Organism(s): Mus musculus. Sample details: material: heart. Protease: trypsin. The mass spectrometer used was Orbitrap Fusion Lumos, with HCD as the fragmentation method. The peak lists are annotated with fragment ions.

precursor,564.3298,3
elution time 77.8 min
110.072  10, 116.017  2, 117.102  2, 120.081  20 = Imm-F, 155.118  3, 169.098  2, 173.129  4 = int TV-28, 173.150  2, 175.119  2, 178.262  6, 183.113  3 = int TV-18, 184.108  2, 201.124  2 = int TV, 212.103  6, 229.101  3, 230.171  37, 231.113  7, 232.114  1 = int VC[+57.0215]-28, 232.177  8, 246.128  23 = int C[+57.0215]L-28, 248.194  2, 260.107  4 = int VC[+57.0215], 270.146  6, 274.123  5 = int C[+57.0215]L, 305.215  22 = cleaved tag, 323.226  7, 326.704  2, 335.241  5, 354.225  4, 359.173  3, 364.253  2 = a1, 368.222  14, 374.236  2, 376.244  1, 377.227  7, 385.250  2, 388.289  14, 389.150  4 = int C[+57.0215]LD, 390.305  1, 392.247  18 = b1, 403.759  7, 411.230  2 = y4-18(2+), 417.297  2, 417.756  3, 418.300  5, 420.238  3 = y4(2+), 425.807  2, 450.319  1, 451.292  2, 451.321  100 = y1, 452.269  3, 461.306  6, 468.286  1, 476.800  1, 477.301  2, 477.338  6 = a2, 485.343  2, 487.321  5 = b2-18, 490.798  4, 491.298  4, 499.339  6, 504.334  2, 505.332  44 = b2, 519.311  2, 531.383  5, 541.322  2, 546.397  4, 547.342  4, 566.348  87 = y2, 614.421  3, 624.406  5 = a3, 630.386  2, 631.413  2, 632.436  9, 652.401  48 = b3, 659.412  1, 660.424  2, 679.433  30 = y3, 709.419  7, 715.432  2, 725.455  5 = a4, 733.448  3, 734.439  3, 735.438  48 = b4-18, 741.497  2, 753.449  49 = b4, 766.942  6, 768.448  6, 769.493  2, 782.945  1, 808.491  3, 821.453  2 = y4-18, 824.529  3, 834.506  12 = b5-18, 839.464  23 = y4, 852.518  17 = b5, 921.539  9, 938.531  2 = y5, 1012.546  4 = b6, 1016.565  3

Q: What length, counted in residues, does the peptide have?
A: The peptide is 9 residues long.

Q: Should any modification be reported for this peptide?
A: Yes. Modification(s): a TMTpro tag on the N-terminus, carbamidomethylation on C6 and a TMTpro tag on K9.

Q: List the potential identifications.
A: [+304.2071]-SIFTVC[+57.0215]LDK[+304.2071] - 0.99

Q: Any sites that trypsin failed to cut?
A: The peptide contains none.

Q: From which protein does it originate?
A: Carnitine O-acetyltransferase (Crat, P47934), residues 282 to 290.

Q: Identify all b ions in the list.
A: b1, b2, b3, b4, b5 and b6.

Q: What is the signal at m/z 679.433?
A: The peak at m/z 679.433 is the ion y3, which here means the last 3 residues (LDK), charge 1+.